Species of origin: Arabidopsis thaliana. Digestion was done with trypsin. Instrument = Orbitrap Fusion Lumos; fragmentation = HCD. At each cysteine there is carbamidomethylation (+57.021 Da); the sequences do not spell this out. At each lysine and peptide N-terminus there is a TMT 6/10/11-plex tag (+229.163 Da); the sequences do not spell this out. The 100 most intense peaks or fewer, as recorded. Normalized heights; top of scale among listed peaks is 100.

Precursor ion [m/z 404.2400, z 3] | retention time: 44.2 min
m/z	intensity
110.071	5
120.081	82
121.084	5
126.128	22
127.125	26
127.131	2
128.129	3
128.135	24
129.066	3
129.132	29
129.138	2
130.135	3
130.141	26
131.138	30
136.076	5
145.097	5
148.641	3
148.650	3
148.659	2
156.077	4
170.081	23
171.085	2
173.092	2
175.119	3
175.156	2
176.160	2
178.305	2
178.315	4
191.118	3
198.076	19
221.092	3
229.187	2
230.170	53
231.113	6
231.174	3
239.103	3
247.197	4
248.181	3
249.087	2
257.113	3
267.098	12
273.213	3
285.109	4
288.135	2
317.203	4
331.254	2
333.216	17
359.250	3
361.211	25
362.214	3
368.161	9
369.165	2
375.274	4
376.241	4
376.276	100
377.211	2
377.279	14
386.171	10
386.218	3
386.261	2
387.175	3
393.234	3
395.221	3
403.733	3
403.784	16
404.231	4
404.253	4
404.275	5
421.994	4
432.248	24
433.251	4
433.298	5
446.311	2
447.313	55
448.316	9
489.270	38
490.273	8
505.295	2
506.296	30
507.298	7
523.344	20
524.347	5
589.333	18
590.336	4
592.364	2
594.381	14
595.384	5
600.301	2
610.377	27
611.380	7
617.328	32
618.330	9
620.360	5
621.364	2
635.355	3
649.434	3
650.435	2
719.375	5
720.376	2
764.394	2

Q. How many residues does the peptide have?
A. 7 residues long.

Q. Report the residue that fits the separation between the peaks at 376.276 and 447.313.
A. The observed gap, 71.037, agrees with the residue mass of alanine (A), 71.037.

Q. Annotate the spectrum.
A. Imm-F = 120.081, Imm-F iso1 = 121.084, reporter = 126.128, reporter = 127.125, reporter = 127.131, reporter = 128.129, reporter = 128.135, int. AG = 129.066, reporter = 129.132, reporter = 129.138, reporter = 130.135, reporter = 130.141, reporter = 131.138, intact tag = 230.170, intact tag iso1 = 231.174, a1+ = 333.216, y1-NH3+ = 359.250, b1+ = 361.211, b1+ iso1 = 362.214, y1+ = 376.276, y1+ iso1 = 377.279, b2+ = 432.248, b2+ iso1 = 433.251, y2+ = 447.313, y2+ iso1 = 448.316, b3+ = 489.270, b3+ iso1 = 490.273, a4+ = 589.333, a4+ iso1 = 590.336, y3+ = 594.381, y3+ iso1 = 595.384, b4-NH3+ = 600.301, b4+ = 617.328, b4+ iso1 = 618.330, b5+ = 764.394

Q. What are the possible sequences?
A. MAGQFAK
Confidence: near certain